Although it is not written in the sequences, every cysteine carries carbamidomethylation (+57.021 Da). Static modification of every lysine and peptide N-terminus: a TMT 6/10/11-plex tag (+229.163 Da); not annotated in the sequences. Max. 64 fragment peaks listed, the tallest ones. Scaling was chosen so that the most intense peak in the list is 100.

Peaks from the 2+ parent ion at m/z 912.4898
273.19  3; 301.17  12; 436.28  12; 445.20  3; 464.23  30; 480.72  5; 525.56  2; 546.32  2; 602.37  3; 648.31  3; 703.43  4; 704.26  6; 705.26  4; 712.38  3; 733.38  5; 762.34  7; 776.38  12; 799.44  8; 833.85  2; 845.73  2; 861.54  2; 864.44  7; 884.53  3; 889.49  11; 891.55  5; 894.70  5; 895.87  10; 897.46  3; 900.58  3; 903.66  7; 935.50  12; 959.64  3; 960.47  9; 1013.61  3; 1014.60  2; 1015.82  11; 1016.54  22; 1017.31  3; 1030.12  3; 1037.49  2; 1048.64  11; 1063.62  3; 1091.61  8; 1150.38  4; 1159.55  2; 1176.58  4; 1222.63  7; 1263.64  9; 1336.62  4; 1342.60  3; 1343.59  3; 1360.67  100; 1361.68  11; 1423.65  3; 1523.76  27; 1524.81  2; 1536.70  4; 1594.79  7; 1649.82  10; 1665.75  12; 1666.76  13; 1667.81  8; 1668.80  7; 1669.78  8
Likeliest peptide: AYPSQLAMMNSILR
Certainty: secure
Lower-ranked matches: nothing close
Formula: C77[13C]4H135N20[15N]O22S2
Monoisotopic mass: 1822.9637 Da
Mass error: +0.8 ppm
Backbone bonds with an ion: 13 of 13
Protein match: Fanconi anemia group J protein (BRIP1, Q9BX63)
Protein positions: 21-34
Order not fixed by the main ion series: none
Fragment ions:
- 602.37: y5
- 733.38: y6
- 864.44: y7
- 935.50: y8
- 1048.64: y9
- 1176.58: y10
- 1263.64: y11
- 1360.67: y12
- 1523.76: y13
- 762.34: y13^2
- 301.17: b1
- 464.23: b2
- 648.31: b4
- 776.38: b5
- 889.49: b6
- 960.47: b7
- 1091.61: b8
- 1222.63: b9
- 1336.62: b10
- 1423.65: b11
- 1536.70: b12
- 1649.82: b13
- 1159.55: y10-17
- 1342.60: y12-18
- 1343.59: y12-17
- 273.19: a1
- 436.28: a2
- 861.54: a6
- 1063.62: a8
- 903.66: parent-18^2
- 1361.68: y12 M+1
- 1524.81: y13 M+1

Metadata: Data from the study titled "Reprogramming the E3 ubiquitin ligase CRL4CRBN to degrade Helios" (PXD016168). The sample under study is from Homo sapiens. Experimental condition: run type: fraction series; strain: Jurkat; material: cells; health: T-cell acute lymphoblastic leukemia cell line; time: 4 hours; tmt channels: vehicle (DMSO) x3, ALV1 1 µM, ALV2 1 µM; fraction: 2. The protein sample was treated with trypsin for digestion. MS/MS on Orbitrap Fusion Lumos, fragmentation by CID. Fragment m/z values are accurate only to about 0.5.